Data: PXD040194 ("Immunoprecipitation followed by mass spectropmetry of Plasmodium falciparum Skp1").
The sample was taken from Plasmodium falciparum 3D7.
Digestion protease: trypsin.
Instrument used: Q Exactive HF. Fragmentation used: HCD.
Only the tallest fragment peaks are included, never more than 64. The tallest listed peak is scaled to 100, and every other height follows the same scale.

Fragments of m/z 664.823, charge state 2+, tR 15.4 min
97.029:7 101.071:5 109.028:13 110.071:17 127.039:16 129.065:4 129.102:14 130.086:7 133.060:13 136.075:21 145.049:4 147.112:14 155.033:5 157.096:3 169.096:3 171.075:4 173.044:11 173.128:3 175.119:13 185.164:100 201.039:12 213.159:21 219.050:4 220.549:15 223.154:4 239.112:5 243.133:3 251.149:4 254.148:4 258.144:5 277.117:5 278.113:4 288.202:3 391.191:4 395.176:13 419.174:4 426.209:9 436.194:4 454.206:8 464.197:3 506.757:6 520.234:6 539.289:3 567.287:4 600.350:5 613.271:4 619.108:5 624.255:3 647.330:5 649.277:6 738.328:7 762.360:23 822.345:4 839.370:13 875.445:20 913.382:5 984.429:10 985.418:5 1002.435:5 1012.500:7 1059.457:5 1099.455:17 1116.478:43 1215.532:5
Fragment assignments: 175.119: y1 +R; 391.191: y3 +SE; 520.234: y4 +E; 649.277: y5 +E; 762.360: y6 +L; 875.445: y7 +I; 1012.500: y8 +H; 506.757: y8^2; 129.065: b2 +GA; 454.206: b5 +STH; 567.287: b6 +I; 436.194: b5-H2O; 101.071: a2; 426.209: a5; 539.289: a6; 110.071: imm(H)
Call: GASTHILEESER - 0.99
PTMs: none; Formula: C54H89N17O22; Monoisotopic mass: 1327.6368 Da; Share of listed intensity explained: 23%; Backbone bonds with an ion: 8 of 11; From protein: CCT-beta (PF3D7_0306800, O97247); Order not fixed by the main ion series: G1-A2, S3-T4, S10-E11